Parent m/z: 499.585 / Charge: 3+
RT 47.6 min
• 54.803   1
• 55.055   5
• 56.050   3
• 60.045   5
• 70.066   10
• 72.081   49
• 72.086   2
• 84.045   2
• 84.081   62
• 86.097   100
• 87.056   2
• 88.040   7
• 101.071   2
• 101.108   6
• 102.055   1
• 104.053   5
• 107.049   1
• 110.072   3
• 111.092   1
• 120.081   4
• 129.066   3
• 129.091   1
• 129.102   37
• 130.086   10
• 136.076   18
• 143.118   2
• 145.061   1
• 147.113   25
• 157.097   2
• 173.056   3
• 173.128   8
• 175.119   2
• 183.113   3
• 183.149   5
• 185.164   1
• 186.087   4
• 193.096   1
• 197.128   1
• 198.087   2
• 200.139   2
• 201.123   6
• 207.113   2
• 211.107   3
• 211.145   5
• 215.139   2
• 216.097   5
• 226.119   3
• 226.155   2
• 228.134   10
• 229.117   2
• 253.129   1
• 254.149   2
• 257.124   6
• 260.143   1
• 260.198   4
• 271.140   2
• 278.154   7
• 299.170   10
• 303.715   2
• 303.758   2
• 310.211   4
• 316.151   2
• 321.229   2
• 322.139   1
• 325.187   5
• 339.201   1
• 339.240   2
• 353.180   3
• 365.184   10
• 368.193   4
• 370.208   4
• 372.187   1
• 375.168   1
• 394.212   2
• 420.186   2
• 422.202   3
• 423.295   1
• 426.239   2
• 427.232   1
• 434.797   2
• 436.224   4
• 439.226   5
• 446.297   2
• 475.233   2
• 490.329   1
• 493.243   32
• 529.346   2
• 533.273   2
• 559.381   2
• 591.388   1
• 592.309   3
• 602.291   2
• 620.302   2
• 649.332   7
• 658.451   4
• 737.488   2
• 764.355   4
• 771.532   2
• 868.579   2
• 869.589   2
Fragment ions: 147.113 -> y1 +K, 278.154 -> y2 +M, 365.184 -> y3 +S, 436.224 -> y4 +A, 493.243 -> y5 +G, 592.309 -> y6 +V, 649.332 -> y7 +G, 764.355 -> y8 +D, 439.226 -> y9^2+ +L, 228.134 -> b2 +LN, 299.170 -> b3 +A, 370.208 -> b4 +A, 533.273 -> b5 +Y, 620.302 -> b6 +S, 129.102 -> y1-H2O, 130.086 -> y1-NH3, 260.143 -> y2-H2O, 475.233 -> y5-H2O, 211.107 -> b2-NH3, 353.180 -> b4-NH3, 602.291 -> b6-H2O, 200.139 -> a2, 101.071 -> internal GA-CO, 129.066 -> internal GA, 145.061 -> internal DG-CO, 157.097 -> internal GV, 173.056 -> internal DG, 173.128 -> internal SL-CO, 183.113 -> internal SL-H2O, 186.087 -> internal NA, 198.087 -> internal GAS-H2O, 201.123 -> internal SL, 216.097 -> internal GAS, 229.117 -> internal LD, 257.124 -> internal NAA, 316.151 -> internal SLD, 322.139 -> internal AYS, 420.186 -> internal NAAY, 60.045 -> imm S, 72.081 -> imm V, 84.081 -> imm K-NH3, 86.097 -> imm L/I, 87.056 -> imm N, 88.040 -> imm D, 101.108 -> imm K, 104.053 -> imm M, 136.076 -> imm Y
Proposed peptide: LNAAYSLDGVGASMK
Estimated probability: 99%
Mods: none | Calculated monoisotopic mass: 1495.7341 Da | Intensity explained: 79% | Bond coverage: 13 of 14 | From protein: LytR-Cps2A-Psr (LCP) family (Peptidoglyca n teichoic acid transferase) (Cps2a) (FTRO_0041500, A0A3F3H9F5) | Location: 142-156 | Species: Fructobacillus tropaeoli | Neutral mass: 1495.733 Da | Stretches of unproven order: L1-N2
Probable second peptide in the scan: KPLVLSVLK, 2+, precursor 498.84. Ions: 226.155 -> b2, 260.198 -> y2, 339.240 -> b3, 446.297 -> y4, 559.381 -> y5, 658.451 -> y6, 737.488 -> b7, 771.532 -> y7, 868.579 -> y8

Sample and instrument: The sample derives from Fructobacillus tropaeoli. Sample conditions: strain: CRL 2034; material: cell-free extract; medium: MRSf; time: 24 h growth; extract: size-exclusion chromatography selenium peak fraction, trypsin digest. The proteins were cleaved with trypsin. Instrument = Q Exactive HF; fragmentation = HCD.